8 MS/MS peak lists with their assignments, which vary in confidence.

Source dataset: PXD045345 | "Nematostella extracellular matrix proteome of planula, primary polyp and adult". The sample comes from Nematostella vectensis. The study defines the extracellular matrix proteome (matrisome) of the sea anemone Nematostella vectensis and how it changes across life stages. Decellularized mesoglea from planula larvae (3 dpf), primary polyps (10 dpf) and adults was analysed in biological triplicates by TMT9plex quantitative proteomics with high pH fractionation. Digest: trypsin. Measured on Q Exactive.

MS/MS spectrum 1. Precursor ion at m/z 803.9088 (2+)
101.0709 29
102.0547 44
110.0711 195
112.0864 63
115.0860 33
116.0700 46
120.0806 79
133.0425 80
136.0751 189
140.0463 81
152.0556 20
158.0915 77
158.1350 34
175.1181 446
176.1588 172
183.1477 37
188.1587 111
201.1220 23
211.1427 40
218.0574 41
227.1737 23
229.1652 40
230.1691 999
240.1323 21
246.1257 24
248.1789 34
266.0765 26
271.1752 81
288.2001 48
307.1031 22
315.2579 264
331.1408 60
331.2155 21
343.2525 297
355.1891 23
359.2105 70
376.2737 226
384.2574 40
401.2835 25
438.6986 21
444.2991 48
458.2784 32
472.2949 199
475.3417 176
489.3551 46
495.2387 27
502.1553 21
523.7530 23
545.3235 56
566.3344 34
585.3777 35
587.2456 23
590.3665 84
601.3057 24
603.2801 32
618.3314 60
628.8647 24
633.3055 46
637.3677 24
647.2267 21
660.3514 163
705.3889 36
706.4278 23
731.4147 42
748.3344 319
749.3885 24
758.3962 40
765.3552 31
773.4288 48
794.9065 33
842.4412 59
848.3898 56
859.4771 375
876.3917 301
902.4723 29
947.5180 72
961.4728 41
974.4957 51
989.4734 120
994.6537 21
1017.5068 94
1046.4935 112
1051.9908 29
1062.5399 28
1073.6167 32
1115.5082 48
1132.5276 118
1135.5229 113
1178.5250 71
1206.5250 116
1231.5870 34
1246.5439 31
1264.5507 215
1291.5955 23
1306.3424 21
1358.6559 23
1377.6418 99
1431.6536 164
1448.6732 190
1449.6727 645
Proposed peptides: not identified

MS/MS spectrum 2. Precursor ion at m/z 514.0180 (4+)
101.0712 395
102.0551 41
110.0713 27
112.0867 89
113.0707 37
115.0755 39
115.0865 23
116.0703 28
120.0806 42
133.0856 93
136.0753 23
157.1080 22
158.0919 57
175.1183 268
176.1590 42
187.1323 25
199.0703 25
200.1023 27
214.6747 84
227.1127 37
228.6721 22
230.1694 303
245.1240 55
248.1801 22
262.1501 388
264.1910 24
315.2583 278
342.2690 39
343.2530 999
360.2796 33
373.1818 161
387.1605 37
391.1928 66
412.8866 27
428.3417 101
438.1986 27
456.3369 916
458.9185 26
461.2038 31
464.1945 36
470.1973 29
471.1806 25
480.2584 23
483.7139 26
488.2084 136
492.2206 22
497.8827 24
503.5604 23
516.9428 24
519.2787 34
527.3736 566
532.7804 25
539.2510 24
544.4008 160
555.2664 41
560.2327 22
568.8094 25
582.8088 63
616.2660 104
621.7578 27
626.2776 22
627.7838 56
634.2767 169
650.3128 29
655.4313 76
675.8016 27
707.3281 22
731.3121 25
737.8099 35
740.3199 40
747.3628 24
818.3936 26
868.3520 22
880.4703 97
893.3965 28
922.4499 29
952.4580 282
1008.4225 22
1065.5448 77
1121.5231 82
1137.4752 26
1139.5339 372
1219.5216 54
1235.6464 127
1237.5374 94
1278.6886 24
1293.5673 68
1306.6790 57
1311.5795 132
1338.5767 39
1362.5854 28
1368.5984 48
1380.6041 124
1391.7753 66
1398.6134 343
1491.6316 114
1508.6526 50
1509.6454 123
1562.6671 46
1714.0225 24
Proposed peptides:
- [TMT6plex]-IIAQSGDIVAAIENESR plus a potassium ion in place of a proton (+37.956 Da), site not determined, 90%
Source protein: GMP synthase (glutamine-hydrolyzing) (NEMVEDRAFT_v1g191624, A7SNA7)
Annotated peaks: {"343.2530": "b1", "456.3369": "b2", "527.3736": "b3", "101.0712": "immonium Q", "262.1501": "y2", "1398.6134": "y13", "230.1694": "cleaved tag", "952.4580": "b7", "315.2583": "a1", "175.1183": "y1", "634.2767": "y5", "373.1818": "y3-H2O", "488.2084": "y4-NH3", "1311.5795": "y12", "1235.6464": "b10", "1380.6041": "y13-H2O", "1509.6454": "y14-NH3", "616.2660": "y5-H2O", "428.3417": "a2", "1237.5374": "y11-NH3", "112.0867": "immonium R-NH3", "1065.5448": "b8", "655.4313": "b4", "1293.5673": "y12-H2O", "391.1928": "y3", "1306.6790": "b11", "158.0919": "y1-NH3", "627.7838": "y11(2+)", "245.1240": "y2-NH3", "1508.6526": "y14-H2O", "102.0551": "immonium E", "200.1023": "internal-AQ", "818.3936": "y7", "747.3628": "y6", "1278.6886": "a11", "157.1080": "y1-H2O"}

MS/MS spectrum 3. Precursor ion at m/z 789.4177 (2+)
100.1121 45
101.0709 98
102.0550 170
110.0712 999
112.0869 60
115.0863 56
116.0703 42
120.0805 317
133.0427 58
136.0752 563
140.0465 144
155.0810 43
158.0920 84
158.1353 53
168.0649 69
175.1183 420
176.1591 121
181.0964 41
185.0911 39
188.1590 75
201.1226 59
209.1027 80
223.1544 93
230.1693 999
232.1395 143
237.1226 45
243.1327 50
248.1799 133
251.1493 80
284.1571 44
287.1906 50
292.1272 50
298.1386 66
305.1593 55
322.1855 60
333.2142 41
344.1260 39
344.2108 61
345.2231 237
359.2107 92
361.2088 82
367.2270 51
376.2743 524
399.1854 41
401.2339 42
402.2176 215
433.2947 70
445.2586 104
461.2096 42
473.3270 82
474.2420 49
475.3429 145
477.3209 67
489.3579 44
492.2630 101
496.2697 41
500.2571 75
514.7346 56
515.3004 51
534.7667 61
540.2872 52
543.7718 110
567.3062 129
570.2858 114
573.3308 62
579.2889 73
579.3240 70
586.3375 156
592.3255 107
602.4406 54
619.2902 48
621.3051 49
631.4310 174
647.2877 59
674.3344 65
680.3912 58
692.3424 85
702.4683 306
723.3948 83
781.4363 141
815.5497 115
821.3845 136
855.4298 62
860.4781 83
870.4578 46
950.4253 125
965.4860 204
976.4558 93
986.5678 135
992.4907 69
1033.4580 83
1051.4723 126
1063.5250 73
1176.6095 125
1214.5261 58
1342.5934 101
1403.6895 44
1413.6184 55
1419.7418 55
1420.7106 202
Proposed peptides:
- [TMT6plex]-GDLAHFESAVFR, 99%
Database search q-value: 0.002; Source protein: Uncharacterized protein (NEMVEDRAFT_v1g198667, A7RL30)
Annotated peaks: {"110.0712": "immonium H", "230.1693": "cleaved tag", "175.1183": "y1", "120.0805": "immonium F", "402.2176": "b2", "102.0550": "immonium E", "586.3375": "b4", "1176.6095": "y10", "570.2858": "b9-H2O(2+)", "543.7718": "b8(2+)", "158.0920": "y1-NH3", "723.3948": "b5", "500.2571": "b7(2+)", "579.2889": "b9(2+)", "1063.5250": "y9", "579.3240": "y5", "992.4907": "y8", "855.4298": "y7", "534.7667": "b8-H2O(2+)", "322.1855": "y2", "112.0869": "immonium R-NH3", "305.1593": "y2-NH3", "515.3004": "b3", "287.1906": "b1", "870.4578": "b6"}

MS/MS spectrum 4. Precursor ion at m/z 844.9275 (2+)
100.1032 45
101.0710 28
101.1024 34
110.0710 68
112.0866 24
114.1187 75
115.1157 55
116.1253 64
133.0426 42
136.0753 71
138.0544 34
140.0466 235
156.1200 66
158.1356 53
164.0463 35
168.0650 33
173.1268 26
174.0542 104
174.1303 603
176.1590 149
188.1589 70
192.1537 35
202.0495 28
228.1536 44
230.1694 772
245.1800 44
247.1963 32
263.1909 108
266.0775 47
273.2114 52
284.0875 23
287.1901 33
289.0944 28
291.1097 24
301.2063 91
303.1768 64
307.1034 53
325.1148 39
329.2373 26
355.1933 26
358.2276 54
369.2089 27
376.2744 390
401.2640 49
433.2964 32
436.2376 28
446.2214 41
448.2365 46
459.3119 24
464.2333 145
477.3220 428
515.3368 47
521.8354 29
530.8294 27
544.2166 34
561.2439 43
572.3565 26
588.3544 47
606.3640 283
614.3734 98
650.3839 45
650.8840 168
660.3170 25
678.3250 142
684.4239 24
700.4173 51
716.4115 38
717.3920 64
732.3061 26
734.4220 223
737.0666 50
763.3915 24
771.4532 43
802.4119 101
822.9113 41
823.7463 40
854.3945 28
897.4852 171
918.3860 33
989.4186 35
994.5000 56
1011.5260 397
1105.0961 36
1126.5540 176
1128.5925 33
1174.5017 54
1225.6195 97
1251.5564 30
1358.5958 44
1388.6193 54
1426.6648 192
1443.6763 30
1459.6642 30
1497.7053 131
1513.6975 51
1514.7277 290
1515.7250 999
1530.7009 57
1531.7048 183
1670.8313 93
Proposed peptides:
- [TMT6plex]-ATIGQAWGNPC[Carbamidomethyl]ER, 75%
Annotated peaks: {"230.1694": "cleaved tag", "1514.7277": "b12", "1497.7053": "b12-NH3", "301.2063": "b1", "1174.5017": "y10", "273.2114": "a1", "700.4173": "b5", "515.3368": "b3", "771.4532": "b6", "561.2439": "y4", "133.0426": "immonium C(cam)", "989.4186": "y8", "544.2166": "y4-NH3", "918.3860": "y7", "1128.5925": "b9", "101.0710": "immonium Q", "572.3565": "b4", "732.3061": "y6", "112.0866": "immonium R-NH3"}

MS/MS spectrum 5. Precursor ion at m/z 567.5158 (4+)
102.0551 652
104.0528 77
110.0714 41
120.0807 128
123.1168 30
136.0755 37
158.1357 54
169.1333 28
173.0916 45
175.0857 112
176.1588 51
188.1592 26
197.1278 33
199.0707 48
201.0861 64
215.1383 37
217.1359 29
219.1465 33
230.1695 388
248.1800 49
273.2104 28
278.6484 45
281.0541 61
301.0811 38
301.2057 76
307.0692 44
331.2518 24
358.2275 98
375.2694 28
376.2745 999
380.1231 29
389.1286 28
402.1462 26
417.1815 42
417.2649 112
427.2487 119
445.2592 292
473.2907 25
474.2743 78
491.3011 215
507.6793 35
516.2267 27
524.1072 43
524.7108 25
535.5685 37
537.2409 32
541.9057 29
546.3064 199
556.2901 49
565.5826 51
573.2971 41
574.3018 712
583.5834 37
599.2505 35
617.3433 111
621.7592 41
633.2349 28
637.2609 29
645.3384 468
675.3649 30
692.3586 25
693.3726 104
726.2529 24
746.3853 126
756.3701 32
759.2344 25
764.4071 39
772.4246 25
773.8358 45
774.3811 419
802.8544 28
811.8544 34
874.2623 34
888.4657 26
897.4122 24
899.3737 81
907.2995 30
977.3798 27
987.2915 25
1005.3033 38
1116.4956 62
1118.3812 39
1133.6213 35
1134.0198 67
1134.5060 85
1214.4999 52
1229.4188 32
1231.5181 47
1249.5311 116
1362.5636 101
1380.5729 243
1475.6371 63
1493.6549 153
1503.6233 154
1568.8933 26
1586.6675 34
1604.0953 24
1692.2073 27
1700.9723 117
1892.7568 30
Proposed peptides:
- [TMT6plex]-AGSEAEIMDAFNAW[Oxidation]DK[TMT6plex] and a calcium ion in place of two protons (+37.947 Da), position not fixed by the fragments, 90%
Source protein: EF-hand domain-containing protein (NEMVEDRAFT_v1g247005, A7SRU9)
Annotated peaks: {"376.2745": "y1", "574.3018": "b4", "102.0551": "immonium E", "645.3384": "b5", "774.3811": "b6", "230.1695": "cleaved tag", "445.2592": "b3", "1380.5729": "y9", "491.3011": "y2", "546.3064": "a4", "1503.6233": "b12", "1493.6549": "y10", "120.0807": "immonium F", "746.3853": "a6", "427.2487": "b3-H2O", "1249.5311": "y8", "417.2649": "a3", "617.3433": "a5", "693.3726": "y3", "1362.5636": "y9-H2O", "358.2275": "b2", "474.2743": "y2-NH3", "104.0528": "immonium M", "301.2057": "b1", "1134.0198": "precursor(2+)", "201.0861": "internal-EA", "1475.6371": "y10-H2O", "556.2901": "b4-H2O", "1231.5181": "y8-H2O", "173.0916": "internal-EA-CO", "764.4071": "y4", "811.8544": "y11(2+)", "756.3701": "b6-H2O", "675.3649": "y3-H2O", "273.2104": "a1", "802.8544": "y11-H2O(2+)", "473.2907": "y2-H2O"}

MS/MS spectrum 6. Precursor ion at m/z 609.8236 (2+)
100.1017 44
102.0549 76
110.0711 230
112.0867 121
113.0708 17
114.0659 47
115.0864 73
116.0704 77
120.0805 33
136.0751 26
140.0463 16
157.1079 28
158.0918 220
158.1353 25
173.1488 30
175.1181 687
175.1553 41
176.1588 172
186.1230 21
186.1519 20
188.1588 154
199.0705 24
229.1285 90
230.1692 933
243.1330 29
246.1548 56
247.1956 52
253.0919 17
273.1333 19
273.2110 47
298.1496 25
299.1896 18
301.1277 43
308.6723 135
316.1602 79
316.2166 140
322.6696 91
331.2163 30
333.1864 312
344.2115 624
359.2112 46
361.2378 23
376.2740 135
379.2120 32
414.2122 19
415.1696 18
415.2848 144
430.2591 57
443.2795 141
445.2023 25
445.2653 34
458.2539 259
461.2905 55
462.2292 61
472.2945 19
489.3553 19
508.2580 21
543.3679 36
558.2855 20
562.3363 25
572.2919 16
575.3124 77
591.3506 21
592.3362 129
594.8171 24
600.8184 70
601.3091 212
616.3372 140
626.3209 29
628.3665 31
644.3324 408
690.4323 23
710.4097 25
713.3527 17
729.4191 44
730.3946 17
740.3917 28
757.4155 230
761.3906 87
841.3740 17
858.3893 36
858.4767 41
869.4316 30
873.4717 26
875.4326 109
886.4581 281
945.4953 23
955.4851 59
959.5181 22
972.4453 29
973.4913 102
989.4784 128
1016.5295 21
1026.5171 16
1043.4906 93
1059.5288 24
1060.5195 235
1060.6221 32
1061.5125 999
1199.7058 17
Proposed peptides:
- [TMT6plex]-NNWLESAR, 99%
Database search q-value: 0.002
Annotated peaks: {"230.1692": "cleaved tag", "175.1181": "y1", "344.2115": "b1", "644.3324": "b3", "333.1864": "y3", "886.4581": "b5", "458.2539": "b2", "757.4155": "b4", "158.0918": "y1-NH3", "601.3091": "precursor-NH3(2+)", "316.2166": "a1", "616.3372": "a3", "112.0867": "immonium R-NH3", "875.4326": "y7", "973.4913": "b6", "229.1285": "y2-NH3", "761.3906": "y6", "316.1602": "y3-NH3", "575.3124": "y5", "102.0549": "immonium E", "600.8184": "precursor-H2O(2+)", "462.2292": "y4", "955.4851": "b6-H2O", "430.2591": "a2", "246.1548": "y2", "729.4191": "a4", "301.1277": "internal-NW", "869.4316": "b5-NH3", "243.1330": "internal-LE", "626.3209": "b3-H2O", "740.3917": "b4-NH3", "157.1079": "y1-H2O", "445.2023": "y4-NH3", "945.4953": "a6", "558.2855": "y5-NH3", "414.2122": "internal-NWL", "273.1333": "internal-NW-CO", "1026.5171": "b7-H2O"}

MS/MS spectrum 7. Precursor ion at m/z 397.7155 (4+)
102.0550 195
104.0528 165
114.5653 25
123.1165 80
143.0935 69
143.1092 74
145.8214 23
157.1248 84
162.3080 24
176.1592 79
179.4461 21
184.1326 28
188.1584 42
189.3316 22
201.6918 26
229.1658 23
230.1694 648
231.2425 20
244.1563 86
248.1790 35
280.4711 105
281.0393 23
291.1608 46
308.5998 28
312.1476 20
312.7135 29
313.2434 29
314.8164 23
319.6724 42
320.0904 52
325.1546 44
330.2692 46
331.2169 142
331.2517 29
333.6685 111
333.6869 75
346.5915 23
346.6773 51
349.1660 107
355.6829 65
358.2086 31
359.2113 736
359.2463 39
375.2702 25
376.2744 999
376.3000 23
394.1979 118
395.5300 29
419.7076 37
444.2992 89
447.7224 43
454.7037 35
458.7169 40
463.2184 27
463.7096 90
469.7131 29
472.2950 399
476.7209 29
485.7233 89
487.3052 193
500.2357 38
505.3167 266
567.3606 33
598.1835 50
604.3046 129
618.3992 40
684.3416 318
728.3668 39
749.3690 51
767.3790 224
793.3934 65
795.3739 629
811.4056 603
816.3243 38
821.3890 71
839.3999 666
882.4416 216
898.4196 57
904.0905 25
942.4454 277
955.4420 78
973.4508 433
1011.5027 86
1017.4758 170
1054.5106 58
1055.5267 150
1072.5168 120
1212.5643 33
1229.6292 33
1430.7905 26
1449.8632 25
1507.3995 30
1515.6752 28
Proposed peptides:
- [TMT6plex]-ELVTEMIEK[TMT6plex] and a calcium ion in place of two protons (+37.947 Da), position not fixed by the fragments, 90%
Source protein: VWFA domain-containing protein (NEMVEDRAFT_v1g207953, A7S7E3)
Annotated peaks: {"376.2744": "y1", "359.2113": "b1", "839.3999": "b5", "230.1694": "cleaved tag", "811.4056": "a5", "472.2950": "b2", "505.3167": "y2", "102.0550": "immonium E", "487.3052": "y2-H2O", "1017.4758": "y6", "104.0528": "immonium M", "331.2169": "a1", "444.2992": "a2", "244.1563": "y2-H2O(2+)", "821.3890": "b5-H2O", "898.4196": "y5-H2O", "458.7169": "y5(2+)", "618.3992": "y3", "359.2463": "y1-NH3", "500.2357": "y6-H2O(2+)", "1229.6292": "y8", "1212.5643": "b8"}

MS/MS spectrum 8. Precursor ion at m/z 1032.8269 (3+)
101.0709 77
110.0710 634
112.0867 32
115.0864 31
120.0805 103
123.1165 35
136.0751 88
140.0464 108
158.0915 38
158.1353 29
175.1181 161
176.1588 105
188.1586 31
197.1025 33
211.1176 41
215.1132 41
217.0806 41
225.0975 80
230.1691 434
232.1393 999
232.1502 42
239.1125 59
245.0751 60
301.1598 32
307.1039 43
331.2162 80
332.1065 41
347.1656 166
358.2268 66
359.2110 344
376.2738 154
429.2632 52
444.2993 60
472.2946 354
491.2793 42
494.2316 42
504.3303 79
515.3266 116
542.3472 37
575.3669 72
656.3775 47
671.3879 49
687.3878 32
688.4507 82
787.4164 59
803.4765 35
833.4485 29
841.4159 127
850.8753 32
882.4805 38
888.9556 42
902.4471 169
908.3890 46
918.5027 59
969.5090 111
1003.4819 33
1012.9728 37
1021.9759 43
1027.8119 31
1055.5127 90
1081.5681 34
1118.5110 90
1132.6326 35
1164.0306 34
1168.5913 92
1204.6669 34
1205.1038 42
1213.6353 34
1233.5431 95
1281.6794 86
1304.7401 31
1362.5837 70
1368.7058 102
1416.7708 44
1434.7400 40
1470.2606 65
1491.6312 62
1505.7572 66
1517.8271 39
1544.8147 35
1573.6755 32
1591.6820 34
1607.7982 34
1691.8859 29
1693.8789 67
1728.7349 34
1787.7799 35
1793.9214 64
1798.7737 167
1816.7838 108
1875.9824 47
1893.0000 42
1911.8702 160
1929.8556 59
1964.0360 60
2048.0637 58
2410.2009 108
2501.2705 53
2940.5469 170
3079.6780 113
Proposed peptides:
- [TMT6plex]-ELPSMDTDDEQTHSLLVDSFLFN[Deamidated]GR, 99%
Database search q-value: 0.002; Source protein: Sestrin (NEMVEDRAFT_v1g188161, A7SCG7)
Annotated peaks: {"232.1393": "y2", "110.0710": "immonium H", "230.1691": "cleaved tag", "472.2946": "b2", "359.2110": "b1", "902.4471": "b6", "1798.7737": "b14-NH3", "347.1656": "y3", "175.1181": "y1", "841.4159": "y7", "120.0805": "immonium F", "1368.7058": "y12", "1233.5431": "b9", "1168.5913": "y10", "1055.5127": "y9", "1118.5110": "b8", "1281.6794": "y11", "331.2162": "a1", "225.0975": "internal-HS", "101.0709": "immonium Q", "1362.5837": "b10", "1505.7572": "y13", "245.0751": "internal-DE", "444.2993": "a2", "787.4164": "b5", "239.1125": "internal-TH", "656.3775": "b4", "908.3890": "b14(2+)", "494.2316": "y4", "217.0806": "internal-DT", "215.1132": "y2-NH3", "211.1176": "internal-TH-CO", "332.1065": "internal-DTD", "158.0915": "y1-NH3", "1012.9728": "b16-NH3(2+)", "1728.7349": "b13", "1591.6820": "b12", "197.1025": "internal-HS-CO", "1003.4819": "b7", "1573.6755": "b12-H2O", "112.0867": "immonium R-NH3"}